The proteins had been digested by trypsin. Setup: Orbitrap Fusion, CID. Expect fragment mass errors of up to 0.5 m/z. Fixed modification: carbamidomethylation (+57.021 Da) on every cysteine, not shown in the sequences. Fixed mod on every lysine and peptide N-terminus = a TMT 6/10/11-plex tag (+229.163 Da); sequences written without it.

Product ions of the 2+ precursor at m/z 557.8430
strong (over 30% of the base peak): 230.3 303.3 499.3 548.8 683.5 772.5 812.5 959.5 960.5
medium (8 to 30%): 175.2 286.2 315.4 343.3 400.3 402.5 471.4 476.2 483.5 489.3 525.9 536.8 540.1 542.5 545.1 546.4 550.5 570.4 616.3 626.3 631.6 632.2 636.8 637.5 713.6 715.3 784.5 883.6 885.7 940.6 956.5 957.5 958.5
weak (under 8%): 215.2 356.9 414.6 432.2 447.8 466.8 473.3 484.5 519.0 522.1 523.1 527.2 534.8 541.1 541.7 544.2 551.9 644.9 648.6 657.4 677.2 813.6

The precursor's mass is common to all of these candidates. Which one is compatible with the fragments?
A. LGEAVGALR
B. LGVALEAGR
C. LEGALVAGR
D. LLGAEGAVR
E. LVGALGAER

B fits best. Ion types: b and y; matched: 6 for A, 15 for B, 9 for C, 6 for D and 10 for E.

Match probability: 99%
Peaks accounted for:
| m/z | ion |
|---|---|
| 175.2 | y1 |
| 303.3 | y3 |
| 432.2 | y4 |
| 616.3 | y6 |
| 715.3 | y7 |
| 772.5 | y8 |
| 343.3 | b1 |
| 400.3 | b2 |
| 499.3 | b3 |
| 570.4 | b4 |
| 683.5 | b5 |
| 812.5 | b6 |
| 883.6 | b7 |
| 940.6 | b8 |
| 215.2 | y2-17 |
| 286.2 | y3-17 |
| 315.4 | a1 |
| 471.4 | a3 |
| 784.5 | a6 |
| 548.8 | prec-18^2 |
| 813.6 | b6 M+1 |